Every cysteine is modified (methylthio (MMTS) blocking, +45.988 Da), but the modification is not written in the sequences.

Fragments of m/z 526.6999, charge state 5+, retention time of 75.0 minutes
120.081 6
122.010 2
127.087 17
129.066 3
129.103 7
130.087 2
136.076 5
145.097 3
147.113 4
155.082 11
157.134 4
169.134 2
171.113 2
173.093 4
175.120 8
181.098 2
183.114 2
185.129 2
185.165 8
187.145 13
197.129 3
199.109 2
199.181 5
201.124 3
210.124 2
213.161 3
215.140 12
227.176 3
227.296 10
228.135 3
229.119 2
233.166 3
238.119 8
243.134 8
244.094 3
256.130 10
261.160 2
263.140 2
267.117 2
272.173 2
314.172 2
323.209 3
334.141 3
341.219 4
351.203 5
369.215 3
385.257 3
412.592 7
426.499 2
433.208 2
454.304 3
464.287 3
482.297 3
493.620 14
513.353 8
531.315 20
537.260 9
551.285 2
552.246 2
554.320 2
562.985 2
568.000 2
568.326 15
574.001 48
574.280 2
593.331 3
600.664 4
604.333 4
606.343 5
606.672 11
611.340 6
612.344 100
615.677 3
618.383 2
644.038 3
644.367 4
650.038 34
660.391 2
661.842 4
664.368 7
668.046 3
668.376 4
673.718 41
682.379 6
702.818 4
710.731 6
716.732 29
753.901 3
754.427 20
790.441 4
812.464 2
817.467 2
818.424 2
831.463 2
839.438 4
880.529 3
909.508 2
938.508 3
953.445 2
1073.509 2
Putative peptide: GPTLLEALDQINEPK[Trimethyl]RPSDKPLR, probability 85%
Modifications: trimethylation on K15 | Elemental formula: C116H197N33O36 | Monoisotopic mass: 2628.4599 Da | Error: +1.2 ppm | Explained intensity: 73% | Bonds covered: 16 of 22 | Precursor neutral mass: 2628.463 Da | Residues the ladder does not order: G1-P2, N12-E13, P14-K15, P17-D19, P21-L22
Ion assignments: 175.120 -> y1 | 385.257 -> y3 | 513.353 -> y4 | 812.464 -> y7 | 618.383 -> y10^2 | 412.592 -> y10^3 | 493.620 -> y12^3 | 531.315 -> y13^3 | 574.001 -> y14^3 | 612.344 -> y15^3 | 650.038 -> y16^3 | 673.718 -> y17^3 | 716.732 -> y18^3 | 754.427 -> y19^3 | 155.082 -> b2 | 256.130 -> b3 | 369.215 -> b4 | 482.297 -> b5 | 611.340 -> b6 | 682.379 -> b7 | 831.463 -> b15^2 | 909.508 -> b16^2 | 606.672 -> b16^3 | 238.119 -> b3-H2O | 351.203 -> b4-H2O | 464.287 -> b5-H2O | 593.331 -> b6-H2O | 664.368 -> b7-H2O | 127.087 -> a2 | 228.135 -> a3 | 341.219 -> a4 | 454.304 -> a5 | 157.134 -> internal-AL-CO | 171.113 -> internal-PT-CO | 181.098 -> internal-PT-H2O | 185.129 -> internal-AL | 187.145 -> internal-TL-CO | 197.129 -> internal-TL-H2O | 199.109 -> internal-PT | 199.181 -> internal-LL-CO | 201.124 -> internal-LD-CO | 215.140 -> internal-TL | 227.176 -> internal-LL | 229.119 -> internal-LD | 243.134 -> internal-LE | 244.094 -> internal-DQ | 314.172 -> internal-LEA | 554.320 -> internal-PTLLE

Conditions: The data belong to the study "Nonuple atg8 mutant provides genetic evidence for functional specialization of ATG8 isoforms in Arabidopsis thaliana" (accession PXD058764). Material from Arabidopsis thaliana was analysed. The sample: strain: Col-0; material: seedlings, 7-day-old; extract: streptavidin pull-down of biotinylated proteins, on-bead trypsin digest. The proteins had been digested by trypsin. The mass spectrometer used was Orbitrap Exploris 480, with HCD as the fragmentation method.